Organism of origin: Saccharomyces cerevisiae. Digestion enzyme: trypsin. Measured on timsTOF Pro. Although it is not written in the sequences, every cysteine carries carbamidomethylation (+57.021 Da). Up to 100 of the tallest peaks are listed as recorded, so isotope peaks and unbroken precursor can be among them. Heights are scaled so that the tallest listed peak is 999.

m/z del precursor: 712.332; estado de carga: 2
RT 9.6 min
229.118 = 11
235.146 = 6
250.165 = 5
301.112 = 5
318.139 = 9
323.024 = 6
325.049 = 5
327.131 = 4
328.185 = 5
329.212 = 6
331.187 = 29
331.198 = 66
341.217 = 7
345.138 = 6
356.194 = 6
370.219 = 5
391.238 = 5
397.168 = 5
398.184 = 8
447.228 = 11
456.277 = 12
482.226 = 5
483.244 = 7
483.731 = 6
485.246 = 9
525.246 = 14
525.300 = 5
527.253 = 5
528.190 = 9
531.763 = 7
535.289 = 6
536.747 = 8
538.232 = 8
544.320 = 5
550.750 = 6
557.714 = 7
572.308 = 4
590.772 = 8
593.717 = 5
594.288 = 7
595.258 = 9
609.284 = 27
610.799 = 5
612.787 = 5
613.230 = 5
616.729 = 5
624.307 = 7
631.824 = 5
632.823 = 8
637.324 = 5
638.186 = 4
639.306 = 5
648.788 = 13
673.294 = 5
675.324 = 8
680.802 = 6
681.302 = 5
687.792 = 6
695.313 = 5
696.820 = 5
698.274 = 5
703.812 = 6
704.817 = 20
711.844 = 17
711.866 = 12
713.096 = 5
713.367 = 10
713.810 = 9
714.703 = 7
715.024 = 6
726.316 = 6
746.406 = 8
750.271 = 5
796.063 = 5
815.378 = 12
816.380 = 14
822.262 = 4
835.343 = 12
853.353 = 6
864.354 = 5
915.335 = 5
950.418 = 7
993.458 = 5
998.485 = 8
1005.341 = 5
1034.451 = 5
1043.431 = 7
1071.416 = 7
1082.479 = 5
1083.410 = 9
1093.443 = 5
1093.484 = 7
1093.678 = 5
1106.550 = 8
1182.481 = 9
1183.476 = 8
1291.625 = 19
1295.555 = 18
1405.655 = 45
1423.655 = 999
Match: KLVDDEDYDPSK (strong, 90%)
Formula: C61H94N14O25
Calculated mass: 1422.6515 Da
Intensity explained: 65%
Bond coverage: 7 of 11
Species: Saccharomyces cerevisiae
Residues the ladder does not order: E6-D7, Y8-D9, P10-K12
Assigned peaks:
m/z 331.198: y3
m/z 456.277: b4
m/z 538.232: b9-H2O++
m/z 609.284: y5
m/z 703.812: p-NH3++
m/z 815.378: b7
m/z 835.343: y7-H2O
m/z 853.353: y7
m/z 1083.410: y9
m/z 1093.443: b9
m/z 1182.481: y10
m/z 1183.476: y10 iso1
m/z 1295.555: y11
m/z 1423.655: p